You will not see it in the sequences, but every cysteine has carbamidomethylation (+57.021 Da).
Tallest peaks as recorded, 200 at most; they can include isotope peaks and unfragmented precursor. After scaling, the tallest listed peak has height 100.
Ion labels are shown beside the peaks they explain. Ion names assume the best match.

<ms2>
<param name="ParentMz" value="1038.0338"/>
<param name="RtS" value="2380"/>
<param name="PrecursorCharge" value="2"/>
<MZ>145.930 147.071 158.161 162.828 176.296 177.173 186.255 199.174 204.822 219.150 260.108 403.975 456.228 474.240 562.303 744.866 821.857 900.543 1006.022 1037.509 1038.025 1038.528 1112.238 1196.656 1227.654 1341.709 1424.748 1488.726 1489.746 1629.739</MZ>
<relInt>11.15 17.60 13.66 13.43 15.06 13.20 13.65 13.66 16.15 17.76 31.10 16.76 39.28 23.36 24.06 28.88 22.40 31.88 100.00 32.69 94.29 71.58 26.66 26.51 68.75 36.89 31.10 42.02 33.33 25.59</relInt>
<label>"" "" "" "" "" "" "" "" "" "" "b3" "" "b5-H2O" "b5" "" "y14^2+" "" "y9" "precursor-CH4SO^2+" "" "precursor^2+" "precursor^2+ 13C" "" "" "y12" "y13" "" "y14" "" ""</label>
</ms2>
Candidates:
  GAMLTIM[Oxidation]NPDDKAGLEAALK [probable]
Chemical formula: C88H151N23O30S2; Monoisotopic mass: 2074.0439 Da; Error: +4.4 ppm; Share of listed intensity explained: 60%; Source protein: Electron transfer flavoprotein small subunit (ANACAC_00252, B0M9N0); Location: 28-47; Taxon: Anaerostipes caccae; Order not fixed by the main ion series: G1-M3, L4-T5, P9-D11, K12-K20

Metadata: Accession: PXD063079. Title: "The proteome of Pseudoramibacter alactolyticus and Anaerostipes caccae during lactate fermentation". Species in the dataset: Anaerostipes caccae and Pseudoramibacter alactolyticus. Conditions of this sample: material: cells; time: mid-exponential phase. Enzyme used for proteolysis: trypsin. Precursors were fragmented using HCD; instrument: Q Exactive.